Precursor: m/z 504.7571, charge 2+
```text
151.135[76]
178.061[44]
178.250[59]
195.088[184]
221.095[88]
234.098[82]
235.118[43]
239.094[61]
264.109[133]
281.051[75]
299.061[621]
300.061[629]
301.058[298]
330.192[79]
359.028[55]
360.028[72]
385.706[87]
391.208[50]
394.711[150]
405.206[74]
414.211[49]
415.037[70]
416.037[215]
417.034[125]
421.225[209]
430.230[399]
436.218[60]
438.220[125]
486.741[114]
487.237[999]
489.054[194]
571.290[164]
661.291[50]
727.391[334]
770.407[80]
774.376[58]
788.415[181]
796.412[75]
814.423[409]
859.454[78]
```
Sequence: GHSRPPGVAM, probability 99%
PTMs: none
Theoretical neutral mass: 1007.4971 Da
Intensity explained: 39%
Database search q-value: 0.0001
Protein's organism: Homo sapiens
Ions assigned: 221.095 -> y2; 571.290 -> y6; 727.391 -> y7; 814.423 -> y8; 195.088 -> b2; 438.220 -> b4; 788.415 -> b8; 394.711 -> b8^2; 859.454 -> b9; 430.230 -> b9^2; 796.412 -> y8-H2O; 264.109 -> b3-H2O; 770.407 -> b8-H2O; 385.706 -> b8-H2O^2; 421.225 -> b9-H2O^2

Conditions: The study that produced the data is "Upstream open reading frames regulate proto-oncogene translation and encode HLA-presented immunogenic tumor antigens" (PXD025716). Sample organism: Homo sapiens. HLA class I immunoaffinity purification with pan-HLA antibody W6/32 from CD34-enriched progenitor cells; peptides separated on 25 cm PepMap nano-LC column, 90 min gradient, Orbitrap Fusion Lumos, data-dependent top-speed CID, m/z 400–650. Sample details: material: CD34-enriched hematopoietic progenitor cells from mobilized blood; clinical group: benign (no hematological malignancy); extract: HLA class I peptides (W6/32 immunoaffinity); method: nano-LC-MS/MS, Orbitrap Fusion Lumos, CID, positive. No enzymatic digestion preceded the measurement of these peptides. Fragmentation method: CID.